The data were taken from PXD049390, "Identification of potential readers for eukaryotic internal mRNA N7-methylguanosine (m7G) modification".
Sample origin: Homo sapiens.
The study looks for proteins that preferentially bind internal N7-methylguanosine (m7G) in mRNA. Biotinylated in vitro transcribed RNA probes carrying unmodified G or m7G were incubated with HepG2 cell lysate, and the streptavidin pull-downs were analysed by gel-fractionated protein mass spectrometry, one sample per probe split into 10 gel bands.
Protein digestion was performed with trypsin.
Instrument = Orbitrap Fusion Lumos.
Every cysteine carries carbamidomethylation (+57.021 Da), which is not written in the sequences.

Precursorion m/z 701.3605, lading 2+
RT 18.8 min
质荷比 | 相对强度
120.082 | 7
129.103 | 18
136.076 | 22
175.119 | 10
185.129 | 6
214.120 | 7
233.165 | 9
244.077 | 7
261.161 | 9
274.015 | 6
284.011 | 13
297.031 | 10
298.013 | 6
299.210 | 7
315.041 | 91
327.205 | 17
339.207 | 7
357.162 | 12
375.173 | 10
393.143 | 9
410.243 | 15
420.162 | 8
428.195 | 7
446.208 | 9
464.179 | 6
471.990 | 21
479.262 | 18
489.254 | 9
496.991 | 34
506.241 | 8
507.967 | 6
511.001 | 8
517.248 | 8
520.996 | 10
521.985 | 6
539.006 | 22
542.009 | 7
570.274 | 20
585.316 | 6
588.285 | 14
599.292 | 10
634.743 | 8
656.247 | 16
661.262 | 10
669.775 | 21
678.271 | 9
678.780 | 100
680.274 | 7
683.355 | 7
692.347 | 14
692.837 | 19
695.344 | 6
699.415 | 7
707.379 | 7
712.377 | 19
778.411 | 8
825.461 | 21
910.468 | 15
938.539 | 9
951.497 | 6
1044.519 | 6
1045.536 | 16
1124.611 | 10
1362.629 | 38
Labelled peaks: 175.119 [y1] | 599.292 [y5] | 712.377 [y6] | 825.461 [y7] | 938.539 [y8] | 1124.611 [y10] | 393.143 [b3] | 464.179 [b4] | 695.344 [y6-NH3] | 570.274 [b10-NH3^2+] | 136.076 [Y immonium]
Sequences that fit: {"YNDALIISEHAR": 0.99}
Chemical formula: C61H96N18O20
Matched intensity: 16%
Backbone bonds with an ion: 7 of 11
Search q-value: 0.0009
Observed mass: 1400.706 Da
Stretches of unproven order: Y1-N2, S8-A11